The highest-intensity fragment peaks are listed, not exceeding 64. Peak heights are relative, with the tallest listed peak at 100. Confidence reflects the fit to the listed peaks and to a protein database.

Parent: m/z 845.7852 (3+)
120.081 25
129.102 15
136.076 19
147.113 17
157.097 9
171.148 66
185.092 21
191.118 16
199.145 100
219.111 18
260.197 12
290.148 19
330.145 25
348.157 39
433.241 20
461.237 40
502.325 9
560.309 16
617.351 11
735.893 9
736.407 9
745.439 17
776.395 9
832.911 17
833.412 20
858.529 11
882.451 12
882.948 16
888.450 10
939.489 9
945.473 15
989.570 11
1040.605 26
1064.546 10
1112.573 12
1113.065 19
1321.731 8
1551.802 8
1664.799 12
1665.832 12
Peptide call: VVLPSYLVNGGDGFQMIKDELLK
Estimated confidence: 0.99
Alternative assignments: none
Theoretical neutral mass: 2534.3454 Da
Precursor error: -4.6 ppm
Matched intensity: 71%
Bonds covered: 12 of 22
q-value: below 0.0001
Neutral mass: 2534.334 Da
Annotated peaks: 199.15 b2, 171.15 a2, 461.24 internal LPSY, 348.16 internal PSY, 120.08 immonium F, 330.15 internal PSY-H2O, 185.09 internal PS, 833.41 y15++ isotope, 136.08 immonium Y, 832.91 y15++, 745.44 y6, 147.11 y1, 560.31 internal PSYLV, 882.95 y16++ isotope, 129.10 y1-H2O, 1112.57 y20++, 260.20 y2, 882.45 y16++, 989.57 y8, 617.35 y5, 858.53 y7, 157.10 internal PS-CO, 502.33 y4, 1321.73 y11

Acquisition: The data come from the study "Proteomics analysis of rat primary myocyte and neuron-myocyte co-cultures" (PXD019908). The sample was prepared from Rattus norvegicus. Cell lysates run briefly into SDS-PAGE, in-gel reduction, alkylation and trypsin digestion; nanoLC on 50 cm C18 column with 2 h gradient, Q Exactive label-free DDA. The digestion used trypsin. Instrument for these spectra: Q Exactive.